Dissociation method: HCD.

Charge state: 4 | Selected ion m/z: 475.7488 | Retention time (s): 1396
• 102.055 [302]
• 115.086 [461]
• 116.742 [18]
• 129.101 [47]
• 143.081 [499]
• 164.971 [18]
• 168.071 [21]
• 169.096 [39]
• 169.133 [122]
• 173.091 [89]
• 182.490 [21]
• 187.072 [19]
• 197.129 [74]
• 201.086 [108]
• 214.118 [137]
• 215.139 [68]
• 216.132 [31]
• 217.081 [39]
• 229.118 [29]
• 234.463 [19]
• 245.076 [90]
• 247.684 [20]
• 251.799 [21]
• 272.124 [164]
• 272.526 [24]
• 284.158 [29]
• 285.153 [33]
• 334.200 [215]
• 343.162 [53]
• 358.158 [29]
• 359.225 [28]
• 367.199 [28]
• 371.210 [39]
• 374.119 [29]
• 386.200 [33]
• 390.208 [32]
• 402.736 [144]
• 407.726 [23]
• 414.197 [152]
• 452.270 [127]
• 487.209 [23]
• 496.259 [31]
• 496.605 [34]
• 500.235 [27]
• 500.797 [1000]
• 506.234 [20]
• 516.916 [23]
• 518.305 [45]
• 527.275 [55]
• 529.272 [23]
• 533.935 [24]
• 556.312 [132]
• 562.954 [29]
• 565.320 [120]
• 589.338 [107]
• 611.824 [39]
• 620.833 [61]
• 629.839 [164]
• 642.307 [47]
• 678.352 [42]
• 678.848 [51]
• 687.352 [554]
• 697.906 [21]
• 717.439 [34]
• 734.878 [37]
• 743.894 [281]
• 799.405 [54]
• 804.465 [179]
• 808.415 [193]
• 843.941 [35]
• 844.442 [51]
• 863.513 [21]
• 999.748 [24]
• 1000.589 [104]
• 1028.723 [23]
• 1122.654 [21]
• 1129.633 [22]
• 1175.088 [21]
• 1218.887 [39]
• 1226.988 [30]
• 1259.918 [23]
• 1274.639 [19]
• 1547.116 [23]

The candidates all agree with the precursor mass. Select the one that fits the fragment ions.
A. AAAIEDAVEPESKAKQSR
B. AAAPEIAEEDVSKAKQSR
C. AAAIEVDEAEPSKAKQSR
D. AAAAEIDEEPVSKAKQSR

AAAAEIDEEPVSKAKQSR, choice D. b and y ions matched in the spectrum: 13 for A, 12 for B, 11 for C and 26 for D.

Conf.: firm
Matched peaks:
390.208 → y3
518.305 → y4
589.338 → y5
717.439 → y6
359.225 → y6 2+
804.465 → y7
402.736 → y7 2+
452.270 → y8 2+
1000.589 → y9
500.797 → y9 2+
334.200 → y9 3+
1129.633 → y10
565.320 → y10 2+
629.839 → y11 2+
687.352 → y12 2+
743.894 → y13 2+
496.259 → y13 3+
808.415 → y14 2+
843.941 → y15 2+
562.954 → y15 3+
143.081 → b2
214.118 → b3
285.153 → b4
414.197 → b5
527.275 → b6
642.307 → b7
556.312 → y10-H2O 2+
620.833 → y11-H2O 2+
678.352 → y12-H2O 2+
799.405 → y14-H2O 2+
115.086 → a2
386.200 → a5
169.133 → internal-PV-CO
173.091 → internal-AE-CO
197.129 → internal-PV
201.086 → internal-AE
216.132 → internal-SK
217.081 → internal-DE-CO
229.118 → internal-ID
245.076 → internal-DE
272.124 → internal-AAE
284.158 → internal-PVS
343.162 → internal-AAAE
358.158 → internal-EID
374.119 → internal-DEE
102.055 → E immonium
678.848 → y12-H2O 2+ iso1
844.442 → y15 2+ iso1